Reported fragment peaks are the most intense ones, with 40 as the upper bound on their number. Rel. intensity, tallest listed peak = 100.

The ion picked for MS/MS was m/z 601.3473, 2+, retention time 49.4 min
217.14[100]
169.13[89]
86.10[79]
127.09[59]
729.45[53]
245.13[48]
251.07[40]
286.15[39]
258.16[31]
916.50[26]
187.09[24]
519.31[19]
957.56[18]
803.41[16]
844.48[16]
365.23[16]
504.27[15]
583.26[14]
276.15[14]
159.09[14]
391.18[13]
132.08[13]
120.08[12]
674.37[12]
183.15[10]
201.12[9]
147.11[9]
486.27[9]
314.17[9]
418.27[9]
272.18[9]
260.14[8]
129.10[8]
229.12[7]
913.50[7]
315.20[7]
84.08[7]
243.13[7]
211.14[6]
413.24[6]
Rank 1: LMIDPITGLTK
Confidence: 99%
Formula: C54H96N12O16S
Calculated monoisotopic mass: 1200.6788 Da
Error: +1.0 ppm
Share of listed intensity explained: 46%
Cleavages seen: 6 of 10
Ion assignments:
K-NH3 immonium	84.08
L/I immonium	86.10
y1-H2O	129.10
y1	147.11
internal-PI-CO	183.15
internal-ID-CO	201.12
internal-PI	211.14
a2	217.14
internal-ID	229.12
b2	245.13
y7++	365.23
y4	418.27
y5	519.31
y7	729.45
y8	844.48
y9	957.56

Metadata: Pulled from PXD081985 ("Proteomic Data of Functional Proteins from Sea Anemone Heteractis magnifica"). Sample details: organism: Heteractis magnifica; material: tentacle tissue. The peptides come from proteins digested with trypsin. Acquisition details: instrument Q Exactive, fragmentation HCD.